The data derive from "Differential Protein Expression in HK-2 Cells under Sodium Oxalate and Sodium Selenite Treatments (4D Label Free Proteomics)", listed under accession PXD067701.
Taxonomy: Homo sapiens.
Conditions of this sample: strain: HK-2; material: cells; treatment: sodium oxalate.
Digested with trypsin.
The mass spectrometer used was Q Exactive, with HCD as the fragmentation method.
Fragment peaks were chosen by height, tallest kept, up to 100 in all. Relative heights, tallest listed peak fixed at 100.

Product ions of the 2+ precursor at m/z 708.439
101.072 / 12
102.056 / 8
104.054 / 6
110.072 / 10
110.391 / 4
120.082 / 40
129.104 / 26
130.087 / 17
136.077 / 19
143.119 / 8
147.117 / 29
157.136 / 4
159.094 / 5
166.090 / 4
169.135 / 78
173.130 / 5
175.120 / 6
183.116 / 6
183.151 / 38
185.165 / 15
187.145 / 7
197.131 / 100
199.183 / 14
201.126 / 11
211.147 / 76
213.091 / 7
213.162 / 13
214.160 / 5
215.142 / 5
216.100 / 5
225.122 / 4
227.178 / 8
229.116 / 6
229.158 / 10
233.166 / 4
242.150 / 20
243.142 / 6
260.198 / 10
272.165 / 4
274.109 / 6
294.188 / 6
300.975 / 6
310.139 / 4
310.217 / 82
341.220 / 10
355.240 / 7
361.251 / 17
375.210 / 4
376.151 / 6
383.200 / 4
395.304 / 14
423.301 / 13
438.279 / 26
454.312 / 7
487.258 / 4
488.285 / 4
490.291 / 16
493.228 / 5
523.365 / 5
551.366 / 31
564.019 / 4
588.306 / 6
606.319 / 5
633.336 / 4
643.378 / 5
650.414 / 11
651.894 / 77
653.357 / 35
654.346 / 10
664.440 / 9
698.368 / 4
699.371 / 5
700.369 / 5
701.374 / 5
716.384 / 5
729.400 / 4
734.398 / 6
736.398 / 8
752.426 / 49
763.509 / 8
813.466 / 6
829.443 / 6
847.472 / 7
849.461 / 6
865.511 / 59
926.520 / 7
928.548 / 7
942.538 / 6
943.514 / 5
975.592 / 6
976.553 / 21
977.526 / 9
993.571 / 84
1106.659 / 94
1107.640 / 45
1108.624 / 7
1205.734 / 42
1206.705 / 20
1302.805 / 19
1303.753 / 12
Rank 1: IPVIQIVYETLK, confident
Modified residues: none | Monoisotopic mass: 1414.8436 Da | Cleavages seen: 11 of 11 | Protein match: ATP-dependent RNA helicase DDX1 (DDX1, Q92499) | Protein positions: 58-69 | Taxon: Homo sapiens | Precursor neutral mass: 1414.863 Da
Interpreted peaks: y1 at 147.117 | y2 at 260.198 | y3 at 361.251 | y4 at 490.291 | y5 at 653.357 | y6 at 752.426 | y7 at 865.511 | y8 at 993.571 | y9 at 1106.659 | y10 at 1205.734 | y11^2 at 651.894 | b2 at 211.147 | b3 at 310.217 | b4 at 423.301 | b5 at 551.366 | b6 at 664.440 | b7 at 763.509 | y1-18 at 129.104 | y1-17 at 130.087 | y8-17 at 976.553 | y8-18^2 at 488.285 | y11-17^2 at 643.378 | a2 at 183.151 | a4 at 395.304 | a5 at 523.365 | int(PV-28) at 169.135 | int(VI-28) at 185.165 | int(TL-28) at 187.145 | int(PV) at 197.131 | int(VI) at 213.162 | int(TL) at 215.142 | int(IQ) at 242.150 | int(VIQ) at 341.220 | int(IQI) at 355.240 | int(PVIQ) at 438.279 | imm. Q at 101.072 | imm. E at 102.056 | imm. Y at 136.077